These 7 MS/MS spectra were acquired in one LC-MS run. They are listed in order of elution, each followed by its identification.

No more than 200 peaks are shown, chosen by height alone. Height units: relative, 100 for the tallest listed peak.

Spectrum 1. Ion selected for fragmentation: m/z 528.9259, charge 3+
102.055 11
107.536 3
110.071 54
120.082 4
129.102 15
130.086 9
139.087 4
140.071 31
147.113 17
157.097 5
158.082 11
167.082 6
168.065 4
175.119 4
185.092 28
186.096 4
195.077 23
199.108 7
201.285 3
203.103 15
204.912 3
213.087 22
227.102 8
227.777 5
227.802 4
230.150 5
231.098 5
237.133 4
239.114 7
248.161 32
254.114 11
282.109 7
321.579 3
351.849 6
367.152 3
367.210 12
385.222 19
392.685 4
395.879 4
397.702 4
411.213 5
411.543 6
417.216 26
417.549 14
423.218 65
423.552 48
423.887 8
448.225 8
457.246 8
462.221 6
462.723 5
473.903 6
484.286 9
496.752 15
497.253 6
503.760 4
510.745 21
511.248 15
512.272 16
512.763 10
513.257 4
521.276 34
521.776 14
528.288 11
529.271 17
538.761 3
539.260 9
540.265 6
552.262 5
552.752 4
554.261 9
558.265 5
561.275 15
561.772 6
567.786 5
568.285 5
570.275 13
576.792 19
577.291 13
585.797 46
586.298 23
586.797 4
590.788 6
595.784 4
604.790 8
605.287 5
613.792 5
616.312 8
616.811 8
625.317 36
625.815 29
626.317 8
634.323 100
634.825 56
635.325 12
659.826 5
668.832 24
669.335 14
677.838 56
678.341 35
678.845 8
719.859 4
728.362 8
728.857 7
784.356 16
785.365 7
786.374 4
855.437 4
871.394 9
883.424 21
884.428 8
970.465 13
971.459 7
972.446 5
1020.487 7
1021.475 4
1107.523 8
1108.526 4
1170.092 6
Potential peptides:
1. ETSPEQRGSEVHTK, probability 99%
Molecular formula: C64H105N21O26
Calculated mass: 1583.7540 Da
Bonds covered: 11 of 13
Neutral mass: 1583.756 Da
Stretches of unproven order: R7-S9
Assigned peaks: 102.055 -> a1; 110.071 -> H immonium; 129.102 -> y1-H2O; 130.086 -> y1-NH3; 147.113 -> y1; 157.097 -> internal-SP-CO; 167.082 -> internal-SP-H2O; 185.092 -> internal-SP; 186.096 -> internal-SP+i; 199.108 -> internal-PE-CO; 203.103 -> a2; 213.087 -> b2-H2O; 227.102 -> internal-PE; 230.150 -> y2-H2O; 231.098 -> b2; 237.133 -> internal-VH; 239.114 -> internal-HT; 248.161 -> y2; 367.210 -> y3-H2O; 385.222 -> y3; 423.218 -> y11³⁺; 423.552 -> y11³⁺+i; 423.887 -> y11³⁺+2i; 457.246 -> y8²⁺; 484.286 -> y4; 512.272 -> y9-H2O²⁺; 512.763 -> y9-NH3²⁺; 521.276 -> y9²⁺; 521.776 -> y9²⁺+i; 568.285 -> internal-PEQRG; 576.792 -> y10-H2O²⁺; 577.291 -> y10-H2O²⁺+i; 585.797 -> y10²⁺; 586.298 -> y10²⁺+i; 586.797 -> y10²⁺+2i; 625.317 -> y11-H2O²⁺; 625.815 -> y11-H2O²⁺+i; 626.317 -> y11-H2O²⁺+2i; 634.323 -> y11²⁺; 634.825 -> y11²⁺+i; 635.325 -> y11²⁺+2i; 668.832 -> y12-H2O²⁺; 669.335 -> y12-H2O²⁺+i; 677.838 -> y12²⁺; 678.341 -> y12²⁺+i; 678.845 -> y12²⁺+2i; 728.362 -> y13²⁺; 728.857 -> y13²⁺+i; 972.446 -> b9

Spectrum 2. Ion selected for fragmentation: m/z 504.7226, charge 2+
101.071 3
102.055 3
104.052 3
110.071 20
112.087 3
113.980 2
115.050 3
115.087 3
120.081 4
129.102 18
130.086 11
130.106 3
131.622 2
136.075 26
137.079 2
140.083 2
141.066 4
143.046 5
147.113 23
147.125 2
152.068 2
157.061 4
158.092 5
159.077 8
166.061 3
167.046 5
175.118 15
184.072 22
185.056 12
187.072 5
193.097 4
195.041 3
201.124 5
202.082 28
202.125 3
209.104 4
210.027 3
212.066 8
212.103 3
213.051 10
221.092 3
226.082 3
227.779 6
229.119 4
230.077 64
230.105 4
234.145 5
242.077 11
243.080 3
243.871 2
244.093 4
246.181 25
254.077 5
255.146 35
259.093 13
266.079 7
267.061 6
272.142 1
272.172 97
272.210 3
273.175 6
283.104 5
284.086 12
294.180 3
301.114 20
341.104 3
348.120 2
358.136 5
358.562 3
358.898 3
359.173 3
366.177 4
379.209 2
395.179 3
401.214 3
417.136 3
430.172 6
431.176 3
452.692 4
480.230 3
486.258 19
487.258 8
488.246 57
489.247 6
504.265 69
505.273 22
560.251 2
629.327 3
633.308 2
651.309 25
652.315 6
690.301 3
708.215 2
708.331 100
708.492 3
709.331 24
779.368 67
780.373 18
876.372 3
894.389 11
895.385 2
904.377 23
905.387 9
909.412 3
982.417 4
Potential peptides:
1. NDAGYSEPR, probability 99%
Molecular formula: C41H61N13O17
Calculated mass: 1007.4308 Da
Bonds covered: 8 of 8
Neutral mass: 1007.431 Da
Stretches of unproven order: none
Assigned peaks: 102.055 -> E immonium; 112.087 -> R-NH3 immonium; 136.075 -> Y immonium; 137.079 -> Y immonium+i; 158.092 -> y1-NH3; 159.077 -> internal-DA-CO; 175.118 -> y1; 187.072 -> internal-DA; 193.097 -> internal-GY-CO; 202.082 -> a2; 212.066 -> b2-H2O; 213.051 -> b2-NH3; 221.092 -> internal-GY; 230.077 -> b2; 244.093 -> internal-DAG; 255.146 -> y2-NH3; 272.172 -> y2; 273.175 -> y2+i; 283.104 -> b3-H2O; 284.086 -> b3-NH3; 301.114 -> b3; 358.136 -> b4; 401.214 -> y3; 488.246 -> y4; 489.247 -> y4+i; 651.309 -> y5; 652.315 -> y5+i; 708.331 -> y6; 709.331 -> y6+i; 779.368 -> y7; 780.373 -> y7+i; 894.389 -> y8; 895.385 -> y8+i

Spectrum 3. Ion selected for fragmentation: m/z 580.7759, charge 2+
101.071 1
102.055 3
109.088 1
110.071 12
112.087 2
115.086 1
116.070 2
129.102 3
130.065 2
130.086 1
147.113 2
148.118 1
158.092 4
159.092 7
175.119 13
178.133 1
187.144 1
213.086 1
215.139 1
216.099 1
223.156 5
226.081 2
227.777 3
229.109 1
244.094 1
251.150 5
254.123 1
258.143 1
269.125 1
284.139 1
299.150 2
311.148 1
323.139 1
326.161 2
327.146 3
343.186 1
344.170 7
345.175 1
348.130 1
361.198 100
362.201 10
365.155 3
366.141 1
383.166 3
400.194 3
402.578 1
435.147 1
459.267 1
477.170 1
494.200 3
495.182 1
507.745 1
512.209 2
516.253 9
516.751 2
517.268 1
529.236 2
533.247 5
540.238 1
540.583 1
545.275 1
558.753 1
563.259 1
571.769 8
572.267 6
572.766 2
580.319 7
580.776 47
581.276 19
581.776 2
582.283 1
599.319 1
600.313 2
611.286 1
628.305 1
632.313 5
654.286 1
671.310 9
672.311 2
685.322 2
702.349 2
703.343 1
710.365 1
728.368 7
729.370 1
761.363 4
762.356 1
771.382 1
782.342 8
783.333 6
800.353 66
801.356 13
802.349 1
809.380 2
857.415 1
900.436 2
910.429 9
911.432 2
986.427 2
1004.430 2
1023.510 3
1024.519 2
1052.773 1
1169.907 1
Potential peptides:
1. ENREVGDWR, probability 99%
Molecular formula: C48H73N17O17
Calculated mass: 1159.5370 Da
Bonds covered: 8 of 8
Neutral mass: 1159.537 Da
Stretches of unproven order: none
Assigned peaks: 102.055 -> a1; 112.087 -> R-NH3 immonium; 158.092 -> y1-NH3; 159.092 -> W immonium; 175.119 -> y1; 216.099 -> a2; 226.081 -> b2-H2O; 244.094 -> b2; 343.186 -> y2-H2O; 344.170 -> y2-NH3; 345.175 -> y2-NH3+i; 361.198 -> y2; 362.201 -> y2+i; 383.166 -> b3-NH3; 400.194 -> b3; 507.745 -> y8-NH3²⁺; 512.209 -> b4-NH3; 516.253 -> y8²⁺; 516.751 -> y8²⁺+i; 529.236 -> b4; 533.247 -> y4; 571.769 -> precursor-H2O²⁺; 572.267 -> precursor-H2O²⁺+i; 572.766 -> precursor-H2O²⁺+2i; 580.776 -> precursor²⁺; 581.276 -> precursor²⁺+i; 581.776 -> precursor²⁺+2i; 582.283 -> precursor²⁺+3i; 600.313 -> a5; 628.305 -> b5; 632.313 -> y5; 685.322 -> b6; 761.363 -> y6; 782.342 -> b7-H2O; 783.333 -> b7-NH3; 800.353 -> b7; 801.356 -> b7+i; 900.436 -> y7-NH3; 986.427 -> b8

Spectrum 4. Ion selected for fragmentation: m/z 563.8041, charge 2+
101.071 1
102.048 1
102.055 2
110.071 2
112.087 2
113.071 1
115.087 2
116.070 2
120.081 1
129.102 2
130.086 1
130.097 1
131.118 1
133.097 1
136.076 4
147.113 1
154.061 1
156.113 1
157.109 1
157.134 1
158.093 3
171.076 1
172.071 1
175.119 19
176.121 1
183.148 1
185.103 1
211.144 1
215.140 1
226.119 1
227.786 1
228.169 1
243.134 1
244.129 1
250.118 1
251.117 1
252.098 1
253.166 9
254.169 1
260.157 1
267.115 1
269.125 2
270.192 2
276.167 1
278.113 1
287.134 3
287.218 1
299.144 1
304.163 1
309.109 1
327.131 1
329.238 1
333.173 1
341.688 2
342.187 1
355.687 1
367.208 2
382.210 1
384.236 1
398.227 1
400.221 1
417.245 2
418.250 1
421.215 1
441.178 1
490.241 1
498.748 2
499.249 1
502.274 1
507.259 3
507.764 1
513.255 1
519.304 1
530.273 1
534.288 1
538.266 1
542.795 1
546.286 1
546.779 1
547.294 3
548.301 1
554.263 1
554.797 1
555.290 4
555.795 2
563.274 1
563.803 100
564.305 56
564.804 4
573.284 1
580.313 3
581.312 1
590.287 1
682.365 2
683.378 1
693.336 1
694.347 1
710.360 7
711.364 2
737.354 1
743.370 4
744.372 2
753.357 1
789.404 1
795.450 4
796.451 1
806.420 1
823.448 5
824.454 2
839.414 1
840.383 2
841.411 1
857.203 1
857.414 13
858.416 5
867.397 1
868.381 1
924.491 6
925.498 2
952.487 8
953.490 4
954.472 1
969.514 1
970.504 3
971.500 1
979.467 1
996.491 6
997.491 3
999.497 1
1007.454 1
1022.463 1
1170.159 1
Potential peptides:
1. IRNYYLER, probability 99%
Molecular formula: C51H79N15O14
Calculated mass: 1125.5931 Da
Bonds covered: 7 of 7
Neutral mass: 1125.594 Da
Stretches of unproven order: none
Assigned peaks: 102.055 -> E immonium; 112.087 -> R-NH3 immonium; 136.076 -> Y immonium; 157.109 -> y1-H2O; 158.093 -> y1-NH3; 175.119 -> y1; 176.121 -> y1+i; 215.140 -> internal-LE-CO; 243.134 -> internal-LE; 250.118 -> internal-NY-CO; 253.166 -> b2-NH3; 254.169 -> b2-NH3+i; 270.192 -> b2; 278.113 -> internal-NY; 287.134 -> y2-NH3; 304.163 -> y2; 327.131 -> internal-YY; 355.687 -> b5²⁺; 367.208 -> b3-NH3; 384.236 -> b3; 400.221 -> y3-NH3; 417.245 -> y3; 418.250 -> y3+i; 441.178 -> internal-NYY; 498.748 -> y7-NH3²⁺; 499.249 -> y7-NH3²⁺+i; 507.259 -> y7²⁺; 507.764 -> y7²⁺+i; 519.304 -> a4; 530.273 -> b4-NH3; 547.294 -> b4; 548.301 -> b4+i; 554.263 -> internal-NYYL; 554.797 -> precursor-H2O²⁺; 555.290 -> precursor-NH3²⁺; 555.795 -> precursor-NH3²⁺+i; 563.803 -> precursor²⁺; 564.305 -> precursor²⁺+i; 564.804 -> precursor²⁺+2i; 580.313 -> y4; 581.312 -> y4+i; 682.365 -> a5; 693.336 -> b5-NH3; 710.360 -> b5; 711.364 -> b5+i; 743.370 -> y5; 744.372 -> y5+i; 795.450 -> a6; 796.451 -> a6+i; 806.420 -> b6-NH3; 823.448 -> b6; 824.454 -> b6+i; 839.414 -> y6-H2O; 840.383 -> y6-NH3; 857.414 -> y6; 858.416 -> y6+i; 924.491 -> a7; 925.498 -> a7+i; 952.487 -> b7; 953.490 -> b7+i; 996.491 -> y7-NH3; 997.491 -> y7-NH3+i

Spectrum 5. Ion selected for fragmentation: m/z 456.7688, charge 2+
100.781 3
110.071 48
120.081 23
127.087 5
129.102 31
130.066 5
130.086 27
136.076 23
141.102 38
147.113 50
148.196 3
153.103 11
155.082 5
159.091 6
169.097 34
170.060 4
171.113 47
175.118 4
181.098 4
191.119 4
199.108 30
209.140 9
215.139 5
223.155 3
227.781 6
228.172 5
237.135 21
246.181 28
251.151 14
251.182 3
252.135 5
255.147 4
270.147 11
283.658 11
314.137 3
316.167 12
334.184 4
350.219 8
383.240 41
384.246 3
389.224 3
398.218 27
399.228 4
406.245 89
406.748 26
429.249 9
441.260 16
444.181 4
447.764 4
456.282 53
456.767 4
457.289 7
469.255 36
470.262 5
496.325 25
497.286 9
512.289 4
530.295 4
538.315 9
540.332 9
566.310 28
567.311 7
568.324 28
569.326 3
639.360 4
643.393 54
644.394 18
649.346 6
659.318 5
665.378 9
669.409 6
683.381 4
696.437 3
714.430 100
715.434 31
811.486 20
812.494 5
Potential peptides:
1. TPAFLHVK, probability 99%
Molecular formula: C44H69N11O10
Calculated mass: 911.5229 Da
Bonds covered: 7 of 7
Neutral mass: 911.523 Da
Stretches of unproven order: none
Assigned peaks: 110.071 -> H immonium; 120.081 -> F immonium; 129.102 -> y1-H2O; 130.086 -> y1-NH3; 141.102 -> internal-PA-CO; 147.113 -> y1; 169.097 -> internal-PA; 171.113 -> a2; 181.098 -> b2-H2O; 199.108 -> b2; 209.140 -> internal-HV-CO; 223.155 -> internal-LH-CO; 228.172 -> y2-H2O; 237.135 -> internal-HV; 246.181 -> y2; 251.151 -> internal-LH; 252.135 -> b3-H2O; 270.147 -> b3; 316.167 -> internal-PAF; 334.184 -> b6²⁺; 350.219 -> internal-LHV; 383.240 -> y3; 384.246 -> y3+i; 398.218 -> internal-FLH; 406.245 -> y7²⁺; 406.748 -> y7²⁺+i; 429.249 -> internal-PAFL; 447.764 -> precursor-H2O²⁺; 456.767 -> precursor²⁺; 469.255 -> internal-AFLH; 470.262 -> internal-AFLH+i; 496.325 -> y4; 497.286 -> internal-FLHV; 512.289 -> b5-H2O; 530.295 -> b5; 566.310 -> internal-PAFLH; 567.311 -> internal-PAFLH+i; 643.393 -> y5; 644.394 -> y5+i; 649.346 -> b6-H2O; 665.378 -> internal-PAFLHV; 714.430 -> y6; 715.434 -> y6+i; 811.486 -> y7; 812.494 -> y7+i

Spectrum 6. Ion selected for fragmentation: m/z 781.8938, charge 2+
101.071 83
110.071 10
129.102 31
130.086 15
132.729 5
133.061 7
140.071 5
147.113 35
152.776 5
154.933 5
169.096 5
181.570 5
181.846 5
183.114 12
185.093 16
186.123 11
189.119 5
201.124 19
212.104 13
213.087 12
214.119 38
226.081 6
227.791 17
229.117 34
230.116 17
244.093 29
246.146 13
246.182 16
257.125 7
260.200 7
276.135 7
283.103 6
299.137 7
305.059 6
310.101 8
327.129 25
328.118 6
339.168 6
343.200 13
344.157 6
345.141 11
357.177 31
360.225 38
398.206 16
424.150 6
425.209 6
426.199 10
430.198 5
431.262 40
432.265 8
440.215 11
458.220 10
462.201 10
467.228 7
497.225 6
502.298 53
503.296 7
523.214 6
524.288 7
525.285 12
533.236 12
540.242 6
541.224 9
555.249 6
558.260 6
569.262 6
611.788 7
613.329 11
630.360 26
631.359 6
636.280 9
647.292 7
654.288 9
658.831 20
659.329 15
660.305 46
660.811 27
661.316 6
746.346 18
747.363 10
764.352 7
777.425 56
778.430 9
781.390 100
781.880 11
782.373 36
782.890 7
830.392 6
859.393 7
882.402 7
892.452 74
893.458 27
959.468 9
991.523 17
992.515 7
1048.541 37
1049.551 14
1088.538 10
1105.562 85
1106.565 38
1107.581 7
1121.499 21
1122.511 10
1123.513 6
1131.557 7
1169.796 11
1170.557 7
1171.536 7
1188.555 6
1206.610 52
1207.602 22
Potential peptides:
1. LDQTGGVDFQAANVK, probability 99%
Molecular formula: C67H107N19O24
Calculated mass: 1561.7736 Da
Bonds covered: 13 of 14
Neutral mass: 1561.773 Da
Stretches of unproven order: L1-D2
Assigned peaks: 101.071 -> Q immonium; 129.102 -> y1-H2O; 130.086 -> y1-NH3; 147.113 -> y1; 186.123 -> internal-NV-CO; 201.124 -> a2; 212.104 -> internal-QT-H2O; 214.119 -> internal-NV; 229.117 -> b2; 230.116 -> internal-QT; 244.093 -> internal-DQ; 246.182 -> y2; 257.125 -> internal-AAN; 276.135 -> internal-FQ; 327.129 -> internal-DQT-H2O; 339.168 -> b3-H2O; 343.200 -> y3-NH3; 344.157 -> internal-QTGG; 345.141 -> internal-DQT; 357.177 -> b3; 360.225 -> y3; 431.262 -> y4; 432.265 -> y4+i; 440.215 -> b4-H2O; 458.220 -> b4; 462.201 -> internal-DFQA; 502.298 -> y5; 503.296 -> y5+i; 613.329 -> y6-NH3; 630.360 -> y6; 631.359 -> y6+i; 658.831 -> y13-H2O²⁺; 659.329 -> y13-H2O²⁺+i; 777.425 -> y7; 778.430 -> y7+i; 892.452 -> y8; 893.458 -> y8+i; 991.523 -> y9; 1048.541 -> y10; 1049.551 -> y10+i; 1088.538 -> y11-NH3; 1105.562 -> y11; 1106.565 -> y11+i; 1206.610 -> y12

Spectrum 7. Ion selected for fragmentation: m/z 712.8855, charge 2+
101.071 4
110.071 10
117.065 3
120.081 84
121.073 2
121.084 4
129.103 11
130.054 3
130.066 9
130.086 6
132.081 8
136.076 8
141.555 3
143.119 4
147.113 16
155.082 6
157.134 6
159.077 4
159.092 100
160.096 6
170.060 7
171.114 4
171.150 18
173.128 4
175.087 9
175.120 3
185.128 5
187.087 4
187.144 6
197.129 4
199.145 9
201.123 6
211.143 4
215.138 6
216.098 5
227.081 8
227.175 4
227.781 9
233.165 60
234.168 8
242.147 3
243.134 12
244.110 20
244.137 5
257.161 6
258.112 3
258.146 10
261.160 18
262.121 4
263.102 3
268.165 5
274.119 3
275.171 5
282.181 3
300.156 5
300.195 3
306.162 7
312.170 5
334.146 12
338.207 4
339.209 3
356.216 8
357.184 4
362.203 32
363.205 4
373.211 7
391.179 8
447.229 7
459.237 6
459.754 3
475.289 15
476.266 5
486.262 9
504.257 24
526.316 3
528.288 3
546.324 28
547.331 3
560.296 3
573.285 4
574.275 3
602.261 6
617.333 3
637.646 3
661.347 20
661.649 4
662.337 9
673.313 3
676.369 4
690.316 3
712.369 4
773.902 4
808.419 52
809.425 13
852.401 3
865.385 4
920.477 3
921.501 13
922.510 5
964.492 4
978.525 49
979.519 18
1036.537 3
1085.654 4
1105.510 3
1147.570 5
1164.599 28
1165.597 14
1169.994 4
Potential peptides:
1. LFWGIFDALSQK, probability 99%
Molecular formula: C70H101N15O17
Calculated mass: 1423.7500 Da
Bonds covered: 10 of 11
Neutral mass: 1423.756 Da
Stretches of unproven order: L1-F2
Assigned peaks: 101.071 -> Q immonium; 120.081 -> F immonium; 121.084 -> F immonium+i; 129.103 -> y1-H2O; 130.086 -> y1-NH3; 143.119 -> internal-GI-CO; 147.113 -> y1; 157.134 -> internal-AL-CO; 159.092 -> W immonium; 160.096 -> W immonium+i; 171.114 -> internal-GI; 173.128 -> internal-LS-CO; 185.128 -> internal-AL; 201.123 -> internal-LS; 216.098 -> internal-SQ; 233.165 -> a2; 234.168 -> a2+i; 244.110 -> internal-WG; 257.161 -> y2-H2O; 258.146 -> y2-NH3; 261.160 -> b2; 263.102 -> internal-FD; 275.171 -> y2; 300.156 -> internal-DAL; 362.203 -> y3; 363.205 -> y3+i; 391.179 -> internal-FWG; 447.229 -> b3; 475.289 -> y4; 476.266 -> a4; 504.257 -> b4; 546.324 -> y5; 547.331 -> y5+i; 617.333 -> b5; 661.347 -> y6; 808.419 -> y7; 809.425 -> y7+i; 921.501 -> y8; 922.510 -> y8+i; 978.525 -> y9; 1147.570 -> y10-NH3; 1164.599 -> y10; 1165.597 -> y10+i

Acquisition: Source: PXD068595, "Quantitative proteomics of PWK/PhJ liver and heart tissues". The sample was taken from Mus musculus. Sample details: strain: PWK/PhJ; material: heart. Digestion was done with trypsin. Tandem mass spectra were obtained on Orbitrap Exploris 480 by means of HCD fragmentation.